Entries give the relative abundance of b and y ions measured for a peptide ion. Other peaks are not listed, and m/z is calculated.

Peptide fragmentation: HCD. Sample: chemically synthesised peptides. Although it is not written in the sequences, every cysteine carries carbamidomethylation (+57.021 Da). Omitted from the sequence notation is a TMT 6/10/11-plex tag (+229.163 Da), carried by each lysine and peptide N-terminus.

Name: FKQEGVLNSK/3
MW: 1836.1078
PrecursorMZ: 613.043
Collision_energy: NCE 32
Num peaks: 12
376.276 200 y1
463.308 400 y2
496.302 799 b4(2+)
524.813 799 b5(2+)
574.347 999 b6(2+)
577.351 799 y3
630.889 599 b7(2+)
687.911 400 b8(2+)
690.435 799 y4
730.945 200 y9(2+)
731.427 200 b9(2+)
846.525 400 y6

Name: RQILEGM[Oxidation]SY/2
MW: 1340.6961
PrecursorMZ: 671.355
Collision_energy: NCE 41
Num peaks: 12
182.081 789 y1
269.113 555 y2
370.753 284 b4(2+)
386.271 370 b1
435.274 814 b5(2+)
463.785 999 b6(2+)
514.330 271 b2
537.302 62 b7(2+)
627.414 284 b3
740.498 247 b4
869.541 382 b5
926.562 592 b6

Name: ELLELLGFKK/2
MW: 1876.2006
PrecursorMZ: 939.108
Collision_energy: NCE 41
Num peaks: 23
359.213 979 b1
376.276 320 y1
472.297 779 b2
525.857 20 y5(2+)
582.399 50 y6(2+)
585.381 470 b3
646.921 20 y7(2+)
703.463 10 y8(2+)
714.424 999 b4
733.534 210 y2
751.473 20 b9(2+)
760.005 10 y9(2+)
827.508 430 b5
880.602 120 y3
937.624 490 y4
940.592 170 b6
997.613 140 b7
1050.708 250 y5
1144.682 50 b8
1163.792 170 y6
1292.834 120 y7
1405.918 90 y8
1519.002 70 y9

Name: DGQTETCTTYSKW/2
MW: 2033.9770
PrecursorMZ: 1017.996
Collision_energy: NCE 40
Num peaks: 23
345.197 999 b1
402.219 410 b2
530.277 649 b3
562.355 310 y2
631.325 260 b4
649.387 360 y3
760.367 370 b5
812.450 170 y4
817.390 60 y11(2+)
861.415 160 b6
913.498 110 y5
915.951 40 b12(2+)
1014.546 70 y6
1021.446 130 b7
1122.494 90 b8
1174.576 70 y7
1223.541 80 b9
1275.624 50 y8
1386.604 40 b10
1404.667 30 y9
1473.636 20 b11
1505.714 20 y10
1690.794 20 y12

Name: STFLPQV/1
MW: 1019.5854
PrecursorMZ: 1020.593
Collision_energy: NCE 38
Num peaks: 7
246.145 30 y2
317.202 180 b1
343.198 110 y3
418.250 609 b2
565.318 999 b3
678.402 310 b4
903.514 10 b6

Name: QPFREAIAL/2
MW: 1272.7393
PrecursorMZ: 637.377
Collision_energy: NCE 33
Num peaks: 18
132.102 100 y1
203.139 230 y2
316.223 20 y3
358.229 999 b1
379.729 130 b4(2+)
444.250 160 b5(2+)
455.282 10 b2
458.766 20 y8(2+)
479.769 250 b6(2+)
536.311 549 b7(2+)
571.830 659 b8(2+)
602.350 70 b3
672.404 20 y6
819.472 10 y7
916.525 579 y8
958.531 30 b6
1071.615 40 b7
1142.652 20 b8